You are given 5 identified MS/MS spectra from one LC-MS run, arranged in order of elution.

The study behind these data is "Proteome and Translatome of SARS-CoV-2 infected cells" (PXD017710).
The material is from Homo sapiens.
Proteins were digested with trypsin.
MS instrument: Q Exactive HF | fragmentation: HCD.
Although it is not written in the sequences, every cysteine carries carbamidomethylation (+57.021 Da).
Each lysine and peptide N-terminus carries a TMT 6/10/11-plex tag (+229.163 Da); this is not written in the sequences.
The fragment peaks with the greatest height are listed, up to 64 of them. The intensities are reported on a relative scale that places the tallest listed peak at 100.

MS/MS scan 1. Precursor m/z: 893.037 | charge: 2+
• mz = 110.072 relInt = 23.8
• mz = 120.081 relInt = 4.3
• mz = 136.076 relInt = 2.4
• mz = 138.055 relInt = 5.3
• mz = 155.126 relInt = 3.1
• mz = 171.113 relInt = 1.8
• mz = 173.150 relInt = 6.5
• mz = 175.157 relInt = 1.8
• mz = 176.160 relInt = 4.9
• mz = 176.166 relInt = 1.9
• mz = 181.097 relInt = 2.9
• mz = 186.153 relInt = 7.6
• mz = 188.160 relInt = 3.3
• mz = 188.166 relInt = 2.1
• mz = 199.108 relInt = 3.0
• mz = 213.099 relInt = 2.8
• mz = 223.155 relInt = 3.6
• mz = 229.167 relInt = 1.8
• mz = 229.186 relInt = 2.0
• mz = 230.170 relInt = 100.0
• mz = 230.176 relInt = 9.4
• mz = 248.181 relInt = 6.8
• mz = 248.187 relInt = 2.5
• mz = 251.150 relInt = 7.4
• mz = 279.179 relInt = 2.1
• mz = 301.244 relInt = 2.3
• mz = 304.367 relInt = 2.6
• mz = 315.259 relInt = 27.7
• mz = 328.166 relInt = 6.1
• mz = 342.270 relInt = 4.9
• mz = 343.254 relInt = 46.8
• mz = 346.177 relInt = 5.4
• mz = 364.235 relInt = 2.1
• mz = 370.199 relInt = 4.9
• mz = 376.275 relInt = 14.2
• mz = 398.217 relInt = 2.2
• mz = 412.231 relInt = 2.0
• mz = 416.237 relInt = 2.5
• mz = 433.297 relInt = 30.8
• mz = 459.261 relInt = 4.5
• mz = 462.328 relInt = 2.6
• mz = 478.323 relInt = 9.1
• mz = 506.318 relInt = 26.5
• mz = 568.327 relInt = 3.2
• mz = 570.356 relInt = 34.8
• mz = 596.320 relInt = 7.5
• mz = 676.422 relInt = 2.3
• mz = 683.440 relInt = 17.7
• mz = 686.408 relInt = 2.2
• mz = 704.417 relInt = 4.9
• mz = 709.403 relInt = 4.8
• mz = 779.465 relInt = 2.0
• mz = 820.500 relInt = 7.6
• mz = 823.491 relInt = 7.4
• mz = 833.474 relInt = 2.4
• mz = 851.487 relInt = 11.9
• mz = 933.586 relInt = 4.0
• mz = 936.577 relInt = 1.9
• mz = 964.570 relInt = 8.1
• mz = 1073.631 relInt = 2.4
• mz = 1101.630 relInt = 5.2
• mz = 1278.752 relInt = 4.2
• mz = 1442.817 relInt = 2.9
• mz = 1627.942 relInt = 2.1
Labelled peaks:
mz,ion
376.275,y1
433.297,y2
570.356,y3
683.440,y4
820.500,y5
933.586,y6
1278.752,y9
343.254,b1
506.318,b2
704.417,b4
851.487,b5
964.570,b6
1101.630,b7
686.408,b4-H2O
833.474,b5-H2O
315.259,a1
478.323,a2
676.422,a4
823.491,a5
936.577,a6
1073.631,a7
171.113,int PT-CO
181.097,int PT-H2O
199.108,int PT
223.155,int LH-CO
251.150,int LH
328.166,int PTF-H2O
346.177,int PTF
364.235,int LHL
398.217,int FLH
459.261,int PTFL
596.320,int PTFLH
709.403,int PTFLHL
110.072,immonium H
120.081,immonium F
136.076,immonium Y
230.170,whole tag
Ranked matches:
#1 IYPTFLHLHGK via the M+1 peak	99%
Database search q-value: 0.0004
Species: Homo sapiens

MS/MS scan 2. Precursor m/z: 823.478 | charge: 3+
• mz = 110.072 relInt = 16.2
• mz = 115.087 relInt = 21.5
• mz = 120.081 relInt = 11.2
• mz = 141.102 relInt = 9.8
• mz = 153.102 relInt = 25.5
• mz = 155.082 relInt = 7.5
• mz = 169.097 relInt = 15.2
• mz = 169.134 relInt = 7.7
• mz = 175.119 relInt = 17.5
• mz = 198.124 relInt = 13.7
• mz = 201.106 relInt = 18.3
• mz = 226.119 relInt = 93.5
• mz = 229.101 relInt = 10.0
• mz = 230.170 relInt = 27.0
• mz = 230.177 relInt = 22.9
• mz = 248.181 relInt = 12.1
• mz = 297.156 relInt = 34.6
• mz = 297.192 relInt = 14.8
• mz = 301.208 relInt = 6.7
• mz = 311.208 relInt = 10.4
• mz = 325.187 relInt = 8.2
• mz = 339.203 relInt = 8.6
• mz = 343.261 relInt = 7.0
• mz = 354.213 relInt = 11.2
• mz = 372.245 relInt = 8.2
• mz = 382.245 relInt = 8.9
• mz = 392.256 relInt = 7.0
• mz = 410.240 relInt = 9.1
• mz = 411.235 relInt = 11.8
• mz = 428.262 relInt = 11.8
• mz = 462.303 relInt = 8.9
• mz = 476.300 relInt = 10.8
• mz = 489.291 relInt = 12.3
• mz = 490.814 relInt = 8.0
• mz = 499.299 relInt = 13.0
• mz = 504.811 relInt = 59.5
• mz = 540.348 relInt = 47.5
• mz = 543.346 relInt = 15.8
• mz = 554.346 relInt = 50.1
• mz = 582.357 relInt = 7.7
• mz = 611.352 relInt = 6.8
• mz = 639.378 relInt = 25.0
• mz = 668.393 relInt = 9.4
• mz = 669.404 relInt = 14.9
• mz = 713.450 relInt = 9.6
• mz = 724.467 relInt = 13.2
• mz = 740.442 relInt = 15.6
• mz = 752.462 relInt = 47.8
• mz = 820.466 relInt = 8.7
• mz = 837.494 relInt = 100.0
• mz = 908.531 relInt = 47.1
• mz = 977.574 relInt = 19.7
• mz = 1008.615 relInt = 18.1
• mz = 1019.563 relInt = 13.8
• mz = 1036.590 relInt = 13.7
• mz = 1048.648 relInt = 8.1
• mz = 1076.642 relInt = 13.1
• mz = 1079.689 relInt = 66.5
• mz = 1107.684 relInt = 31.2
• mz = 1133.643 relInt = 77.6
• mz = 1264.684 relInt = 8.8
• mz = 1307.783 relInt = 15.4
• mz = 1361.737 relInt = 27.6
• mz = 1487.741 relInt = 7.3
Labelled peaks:
mz,ion
175.119,y1
428.262,y4
499.299,y5
669.404,y7
740.442,y8
837.494,y9
908.531,y10
1036.590,y11
1133.643,y12
1264.684,y13
1361.737,y14
301.208,b1
372.245,b2
392.256,b6^2+
476.300,b8^2+
1008.615,b9
504.811,b9^2+
1107.684,b10
554.346,b10^2+
668.393,b12^2+
354.213,y3-NH3
411.235,y4-NH3
820.466,y9-NH3
1019.563,y11-NH3
1079.689,a10
141.102,int PA-CO
155.082,int GP
169.097,int PA
198.124,int PQ-CO
201.106,int PM-CO
226.119,int PQ
229.101,int PM
297.156,int PQA
325.187,int PAGV
339.203,int GIPA
410.240,int PAGLA
230.170,whole tag
Ranked matches:
#1 AAGR(me2)GIPAGVPMPQAPAGLAGPVR	85%
#2 something unlisted	15%
Species: Homo sapiens

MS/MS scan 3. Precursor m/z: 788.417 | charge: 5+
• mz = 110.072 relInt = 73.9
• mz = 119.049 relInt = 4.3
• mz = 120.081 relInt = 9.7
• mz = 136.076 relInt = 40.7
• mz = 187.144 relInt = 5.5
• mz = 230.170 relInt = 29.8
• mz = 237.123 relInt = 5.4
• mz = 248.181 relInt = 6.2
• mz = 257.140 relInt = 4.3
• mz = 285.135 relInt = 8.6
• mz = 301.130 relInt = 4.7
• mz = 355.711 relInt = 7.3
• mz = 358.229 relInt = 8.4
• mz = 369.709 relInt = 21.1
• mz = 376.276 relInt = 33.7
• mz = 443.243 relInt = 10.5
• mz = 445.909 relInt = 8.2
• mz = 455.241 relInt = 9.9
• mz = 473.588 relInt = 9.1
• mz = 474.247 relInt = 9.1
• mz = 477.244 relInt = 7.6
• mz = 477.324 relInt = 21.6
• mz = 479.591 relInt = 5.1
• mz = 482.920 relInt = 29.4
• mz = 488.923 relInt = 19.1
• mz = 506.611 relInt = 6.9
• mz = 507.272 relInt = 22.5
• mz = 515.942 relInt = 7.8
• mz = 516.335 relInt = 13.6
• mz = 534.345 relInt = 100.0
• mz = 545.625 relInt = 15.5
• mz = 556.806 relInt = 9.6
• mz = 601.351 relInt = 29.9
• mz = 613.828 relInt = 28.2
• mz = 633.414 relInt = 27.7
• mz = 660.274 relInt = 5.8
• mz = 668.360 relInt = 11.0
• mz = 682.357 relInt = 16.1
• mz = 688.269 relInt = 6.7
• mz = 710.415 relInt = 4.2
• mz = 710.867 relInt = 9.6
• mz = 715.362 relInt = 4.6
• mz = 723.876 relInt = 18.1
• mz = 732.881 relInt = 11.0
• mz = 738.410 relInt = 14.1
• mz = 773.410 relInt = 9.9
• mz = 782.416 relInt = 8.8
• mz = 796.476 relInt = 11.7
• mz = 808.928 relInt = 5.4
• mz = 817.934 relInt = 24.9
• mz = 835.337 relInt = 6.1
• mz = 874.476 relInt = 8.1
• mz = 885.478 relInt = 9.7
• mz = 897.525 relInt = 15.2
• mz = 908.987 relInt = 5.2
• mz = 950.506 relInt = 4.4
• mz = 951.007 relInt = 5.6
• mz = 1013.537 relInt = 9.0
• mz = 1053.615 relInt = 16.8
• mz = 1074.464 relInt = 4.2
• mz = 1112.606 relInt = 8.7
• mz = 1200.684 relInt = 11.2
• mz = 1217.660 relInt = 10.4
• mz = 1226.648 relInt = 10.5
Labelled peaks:
mz,ion
376.276,y1
477.324,y2
534.345,y3
633.414,y4
796.476,y5
897.525,y6
1053.615,y8
1200.684,y9
601.351,b4
738.410,b5
369.709,b5^2+
885.478,b6
443.243,b6^2+
1013.537,b7
507.272,b7^2+
1112.606,b8
556.806,b8^2+
1226.648,b9
613.828,b9^2+
682.357,b10^2+
455.241,b10^3+
732.881,b11^2+
488.923,b11^3+
782.416,b12^2+
817.934,b13^2+
545.625,b13^3+
874.476,b14^2+
516.335,y3-H2O
723.876,b11-H2O^2+
773.410,b12-H2O^2+
808.928,b13-H2O^2+
908.987,b15-H2O^2+
710.415,a5
257.140,int HF-CO
285.135,int HF
301.130,int YH
110.072,immonium H
120.081,immonium F
136.076,immonium Y
230.170,whole tag
Ranked matches:
#1 GLSNHFQVNHTVALSTIGESNYHFGVTYVGTK via the M+2 peak	98%
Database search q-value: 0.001
Species: Homo sapiens

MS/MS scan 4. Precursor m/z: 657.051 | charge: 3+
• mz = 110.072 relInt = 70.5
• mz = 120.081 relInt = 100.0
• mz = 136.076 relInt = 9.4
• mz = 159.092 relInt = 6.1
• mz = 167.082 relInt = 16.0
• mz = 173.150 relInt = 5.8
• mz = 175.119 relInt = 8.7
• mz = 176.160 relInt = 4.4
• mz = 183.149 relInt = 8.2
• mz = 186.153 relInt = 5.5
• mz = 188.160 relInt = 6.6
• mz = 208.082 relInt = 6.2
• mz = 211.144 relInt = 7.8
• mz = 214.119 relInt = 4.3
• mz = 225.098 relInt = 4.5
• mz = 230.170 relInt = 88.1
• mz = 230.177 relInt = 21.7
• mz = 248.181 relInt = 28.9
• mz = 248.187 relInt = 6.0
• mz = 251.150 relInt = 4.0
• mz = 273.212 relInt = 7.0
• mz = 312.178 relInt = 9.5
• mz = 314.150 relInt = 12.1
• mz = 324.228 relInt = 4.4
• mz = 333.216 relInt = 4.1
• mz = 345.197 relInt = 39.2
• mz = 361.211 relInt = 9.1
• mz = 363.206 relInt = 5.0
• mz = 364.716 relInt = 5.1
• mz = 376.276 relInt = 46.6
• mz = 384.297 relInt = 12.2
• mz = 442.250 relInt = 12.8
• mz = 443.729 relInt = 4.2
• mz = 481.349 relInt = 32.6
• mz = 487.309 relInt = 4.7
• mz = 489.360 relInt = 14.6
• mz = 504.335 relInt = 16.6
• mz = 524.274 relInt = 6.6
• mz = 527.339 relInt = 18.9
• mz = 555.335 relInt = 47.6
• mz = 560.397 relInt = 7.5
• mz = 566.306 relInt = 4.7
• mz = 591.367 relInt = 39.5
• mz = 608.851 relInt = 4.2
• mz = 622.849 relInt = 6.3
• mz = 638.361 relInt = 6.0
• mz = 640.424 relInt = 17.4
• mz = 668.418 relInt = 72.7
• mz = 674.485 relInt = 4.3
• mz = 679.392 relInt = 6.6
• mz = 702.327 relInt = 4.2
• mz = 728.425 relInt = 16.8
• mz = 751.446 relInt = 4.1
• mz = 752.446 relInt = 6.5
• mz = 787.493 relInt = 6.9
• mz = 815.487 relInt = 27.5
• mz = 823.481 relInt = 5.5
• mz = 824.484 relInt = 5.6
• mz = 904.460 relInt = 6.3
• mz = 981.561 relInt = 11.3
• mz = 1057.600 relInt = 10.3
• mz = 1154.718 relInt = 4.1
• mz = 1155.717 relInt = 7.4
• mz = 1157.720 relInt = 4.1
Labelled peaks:
mz,ion
376.276,y1
504.335,y2
591.367,y3
728.425,y4
364.716,y4^2+
1057.600,y7
345.197,b1
442.250,b2
555.335,b3
668.418,b4
815.487,b5
981.561,b7
487.309,y2-NH3
824.484,y5-NH3
527.339,a3
640.424,a4
787.493,a5
167.082,int PS(-h2o)
183.149,int PI-CO
211.144,int PI
225.098,int HS
251.150,int IH
314.150,int FPS(-h2o)
324.228,int PIL
110.072,immonium H
120.081,immonium F
230.170,whole tag
Ranked matches:
#1 DPILFPS(-h2o)FIHSQK	85%
#2 something unlisted	15%
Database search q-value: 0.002
Species: Homo sapiens

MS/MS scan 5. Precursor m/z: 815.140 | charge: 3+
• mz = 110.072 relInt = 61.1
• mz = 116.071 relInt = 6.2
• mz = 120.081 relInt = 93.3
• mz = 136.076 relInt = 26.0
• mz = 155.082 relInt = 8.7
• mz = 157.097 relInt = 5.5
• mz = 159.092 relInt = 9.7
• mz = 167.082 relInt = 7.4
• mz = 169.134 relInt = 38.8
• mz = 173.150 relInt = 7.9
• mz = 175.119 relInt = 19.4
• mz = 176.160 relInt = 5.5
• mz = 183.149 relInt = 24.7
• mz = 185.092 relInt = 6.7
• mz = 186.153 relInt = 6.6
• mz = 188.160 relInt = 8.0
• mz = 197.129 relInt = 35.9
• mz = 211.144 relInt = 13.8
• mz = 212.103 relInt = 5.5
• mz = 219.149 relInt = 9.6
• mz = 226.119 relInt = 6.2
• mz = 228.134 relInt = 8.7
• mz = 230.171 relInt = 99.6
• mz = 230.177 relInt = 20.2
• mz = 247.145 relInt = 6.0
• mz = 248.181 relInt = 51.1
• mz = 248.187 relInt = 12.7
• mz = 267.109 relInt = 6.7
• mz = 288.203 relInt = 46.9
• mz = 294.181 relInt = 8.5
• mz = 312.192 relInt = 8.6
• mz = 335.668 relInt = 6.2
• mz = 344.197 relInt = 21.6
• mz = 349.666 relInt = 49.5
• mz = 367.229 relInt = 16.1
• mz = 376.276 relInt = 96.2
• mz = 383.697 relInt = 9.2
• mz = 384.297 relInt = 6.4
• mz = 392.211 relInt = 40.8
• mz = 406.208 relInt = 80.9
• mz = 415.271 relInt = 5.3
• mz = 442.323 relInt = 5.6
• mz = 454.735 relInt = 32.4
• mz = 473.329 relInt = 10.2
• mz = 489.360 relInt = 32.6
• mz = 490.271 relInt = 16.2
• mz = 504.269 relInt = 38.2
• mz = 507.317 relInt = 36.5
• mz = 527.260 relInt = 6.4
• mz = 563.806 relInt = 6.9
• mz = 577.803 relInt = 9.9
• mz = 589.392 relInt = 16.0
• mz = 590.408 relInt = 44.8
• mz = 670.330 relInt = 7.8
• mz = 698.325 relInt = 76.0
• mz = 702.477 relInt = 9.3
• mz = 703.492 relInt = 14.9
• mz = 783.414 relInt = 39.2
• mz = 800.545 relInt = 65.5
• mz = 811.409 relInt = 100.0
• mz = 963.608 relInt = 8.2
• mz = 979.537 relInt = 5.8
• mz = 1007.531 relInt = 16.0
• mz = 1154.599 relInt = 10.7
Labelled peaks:
mz,ion
376.276,y1
489.360,y2
590.408,y3
703.492,y4
800.545,y5
963.608,y6
367.229,b1
527.260,b2
698.325,b4
349.666,b4^2+
811.409,b5
406.208,b5^2+
454.735,b6^2+
1007.531,b7
504.269,b7^2+
1154.599,b8
577.803,b8^2+
670.330,a4
783.414,a5
979.537,a7
169.134,int PV-CO
183.149,int IP-CO
197.129,int PV
211.144,int IP
219.149,int VF-CO
228.134,int NI
247.145,int VF
294.181,int PLT-H2O
312.192,int PLT
344.197,int PVF
110.072,immonium H
120.081,immonium F
136.076,immonium Y
230.171,whole tag
Ranked matches:
#1 HCGNIPVFVINYPLTLK	99%
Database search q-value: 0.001
Species: Homo sapiens